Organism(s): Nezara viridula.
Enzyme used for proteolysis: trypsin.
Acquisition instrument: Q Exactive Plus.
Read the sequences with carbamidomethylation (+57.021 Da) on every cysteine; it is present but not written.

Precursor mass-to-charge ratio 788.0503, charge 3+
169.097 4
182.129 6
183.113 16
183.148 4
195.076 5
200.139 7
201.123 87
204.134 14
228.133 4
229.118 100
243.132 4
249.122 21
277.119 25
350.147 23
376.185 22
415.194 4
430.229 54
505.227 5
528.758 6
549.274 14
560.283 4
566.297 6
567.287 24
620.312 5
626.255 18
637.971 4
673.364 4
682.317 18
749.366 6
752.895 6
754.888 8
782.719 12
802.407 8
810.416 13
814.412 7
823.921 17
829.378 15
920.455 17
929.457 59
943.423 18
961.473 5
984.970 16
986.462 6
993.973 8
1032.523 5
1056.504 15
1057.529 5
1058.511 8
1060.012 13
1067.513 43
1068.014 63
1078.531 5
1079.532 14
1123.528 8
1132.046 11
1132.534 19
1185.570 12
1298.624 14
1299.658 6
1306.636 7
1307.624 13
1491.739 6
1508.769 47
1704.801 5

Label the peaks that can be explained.
y2+ at 204.134 | y4+ at 430.229 | y5+ at 567.287 | y6+ at 682.317 | y7+ at 829.378 | y7++ at 415.194 | y8+ at 943.423 | y9+ at 1056.504 | y9++ at 528.758 | y11+ at 1298.624 | y13+ at 1508.769 | y13++ at 754.888 | y16++ at 929.457 | y17++ at 993.973 | y18++ at 1067.513 | b2+ at 229.118 | b3+ at 376.185 | b4+ at 505.227 | b11+ at 1306.636 | y5-H2O+ at 549.274 | y13-NH3+ at 1491.739 | y14-H2O++ at 814.412 | y16-H2O++ at 920.455 | y17-H2O++ at 984.970 | y18-H2O++ at 1058.511 | y19-NH3++ at 1123.528 | a2+ at 201.123 | int. LN-CO at 200.139 | int. LN at 228.133 | int. IE at 243.132 | int. EF-CO at 249.122 | int. EF at 277.119 | int. PDH at 350.147 | int. PDHPI at 560.283 | int. PDHPII at 673.364 | y18++ M+1 at 1068.014

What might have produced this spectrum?
VEFEPDHPIIELNFDHPEGK
Est. probability: 99%

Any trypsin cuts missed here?
Missed cleavages: none.